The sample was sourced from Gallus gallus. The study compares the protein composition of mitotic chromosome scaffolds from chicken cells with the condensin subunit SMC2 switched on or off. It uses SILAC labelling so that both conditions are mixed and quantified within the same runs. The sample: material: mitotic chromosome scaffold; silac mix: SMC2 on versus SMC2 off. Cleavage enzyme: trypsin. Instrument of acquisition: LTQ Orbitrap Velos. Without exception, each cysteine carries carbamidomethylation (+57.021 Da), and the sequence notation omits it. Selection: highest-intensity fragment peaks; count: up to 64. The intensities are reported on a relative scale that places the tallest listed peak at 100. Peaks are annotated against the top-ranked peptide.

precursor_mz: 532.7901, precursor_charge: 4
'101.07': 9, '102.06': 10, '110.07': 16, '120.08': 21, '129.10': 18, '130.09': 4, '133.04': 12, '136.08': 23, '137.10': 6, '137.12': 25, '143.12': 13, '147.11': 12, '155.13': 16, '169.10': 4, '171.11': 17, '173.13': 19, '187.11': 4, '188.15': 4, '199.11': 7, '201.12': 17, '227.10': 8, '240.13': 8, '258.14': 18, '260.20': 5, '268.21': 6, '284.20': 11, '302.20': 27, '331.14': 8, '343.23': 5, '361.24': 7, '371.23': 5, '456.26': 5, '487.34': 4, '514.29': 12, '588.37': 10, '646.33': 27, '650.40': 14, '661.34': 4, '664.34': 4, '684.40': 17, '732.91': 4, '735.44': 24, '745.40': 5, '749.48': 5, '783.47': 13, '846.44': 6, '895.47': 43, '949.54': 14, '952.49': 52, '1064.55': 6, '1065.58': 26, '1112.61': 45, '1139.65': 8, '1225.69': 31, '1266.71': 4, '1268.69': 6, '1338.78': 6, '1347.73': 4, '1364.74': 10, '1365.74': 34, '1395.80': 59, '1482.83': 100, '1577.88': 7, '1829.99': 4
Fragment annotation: y(1) +K(+8) 155.13 | y(2) +F 302.20 | y(5) +FPD 661.34 | y(10) 1139.65 | y(11) +E 1268.69 | y(12) +P 1365.74 | y(13) 2+ +V 732.91 | b(6) 664.34 | y(1)-H2O 137.12 | y(12)-H2O 1347.73 | b(6)-H2O 646.33 | b(7)-H2O 745.40 | a(1) 102.06 | immonium F 120.08
Top candidate: ETEK(+8)PAVPETAGIK(+8)FPDFK(+8), probability 90%
Modified residues: a heavy SILAC label on K4, a heavy SILAC label on K14 and a heavy SILAC label on K19
Molecular formula: C79[13C]18H150N16[15N]6O30
Calculated mass: 2127.1314 Da
Cleavages seen: 7 of 18
Source protein: DNA methyltransferase 1-associated protein 1 (DMAP1, A0A8V1AAZ2)
Residues: 321-339
Protein's organism: Gallus gallus
Observed mass: 2127.131 Da